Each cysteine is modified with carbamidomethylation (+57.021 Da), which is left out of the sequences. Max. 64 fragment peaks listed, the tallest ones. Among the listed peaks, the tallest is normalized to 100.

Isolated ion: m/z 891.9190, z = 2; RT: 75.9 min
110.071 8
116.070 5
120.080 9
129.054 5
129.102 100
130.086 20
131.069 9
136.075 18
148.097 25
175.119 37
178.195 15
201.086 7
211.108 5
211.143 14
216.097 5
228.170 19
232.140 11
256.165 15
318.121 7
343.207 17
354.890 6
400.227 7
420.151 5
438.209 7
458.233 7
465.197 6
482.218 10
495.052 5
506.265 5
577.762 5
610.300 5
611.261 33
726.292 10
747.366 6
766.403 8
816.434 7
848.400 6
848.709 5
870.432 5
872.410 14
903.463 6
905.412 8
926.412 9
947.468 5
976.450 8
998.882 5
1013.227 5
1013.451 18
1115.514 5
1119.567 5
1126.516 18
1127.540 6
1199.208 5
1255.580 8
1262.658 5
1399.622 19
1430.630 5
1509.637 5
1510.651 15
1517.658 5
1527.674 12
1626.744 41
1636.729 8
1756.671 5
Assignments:
immonium F: 120.080
a1: 129.102
y1: 175.119
a2: 228.170
b2: 256.165
y2-NH3: 318.121
y3-NH3: 465.197
y3: 482.218
y4: 611.261
y5: 726.292
y7: 926.412
y8: 1013.451
y9: 1126.516
y10: 1255.580
y12: 1399.622
y13-H2O: 1509.637
y13-NH3: 1510.651
y13: 1527.674
y14: 1626.744
Possible peptides:
1. [Dimethyl]-QVQGSEISSIDEFCR	0.90
Bonds covered: 11 of 14; Protein: Vacuolar protein sorting-associated protein 28 homolog (Vps28, Q9D1C8); Protein's organism: Mus musculus; Observed mass: 1781.823 Da

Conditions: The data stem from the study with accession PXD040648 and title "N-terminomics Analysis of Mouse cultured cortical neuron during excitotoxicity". The sample under study is from Mus musculus. Experimental condition: strain: C57BL/6; material: primary cortical neurons (embryonic, 7 days in vitro); medium: neurobasal medium with B27; extract: N-terminal peptide enrichment (TAILS); fraction: fraction 1. The proteins were cleaved with trypsin. Peptides were fragmented with HCD and the spectra were recorded on LTQ Orbitrap.